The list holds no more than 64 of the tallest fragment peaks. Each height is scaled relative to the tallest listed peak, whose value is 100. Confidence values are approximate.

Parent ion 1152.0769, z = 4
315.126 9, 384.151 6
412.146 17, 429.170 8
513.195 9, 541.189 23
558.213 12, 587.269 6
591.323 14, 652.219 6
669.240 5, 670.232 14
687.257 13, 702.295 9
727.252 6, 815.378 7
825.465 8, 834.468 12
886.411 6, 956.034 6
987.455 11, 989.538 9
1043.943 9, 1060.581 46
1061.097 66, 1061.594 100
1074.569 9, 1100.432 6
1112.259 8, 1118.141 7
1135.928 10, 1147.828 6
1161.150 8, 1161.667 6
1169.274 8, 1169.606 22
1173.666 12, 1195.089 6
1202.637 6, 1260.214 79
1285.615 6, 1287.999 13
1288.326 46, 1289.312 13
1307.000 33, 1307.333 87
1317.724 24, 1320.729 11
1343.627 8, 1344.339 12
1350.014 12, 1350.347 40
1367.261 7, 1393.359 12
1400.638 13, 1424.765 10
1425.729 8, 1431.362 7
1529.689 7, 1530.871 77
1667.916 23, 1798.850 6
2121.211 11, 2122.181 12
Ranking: no peptide assigned
Neutral mass: 4604.278 Da

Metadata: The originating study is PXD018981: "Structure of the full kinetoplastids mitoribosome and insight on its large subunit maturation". The study covers Leishmania tarentolae and Trypanosoma cruzi cruzi. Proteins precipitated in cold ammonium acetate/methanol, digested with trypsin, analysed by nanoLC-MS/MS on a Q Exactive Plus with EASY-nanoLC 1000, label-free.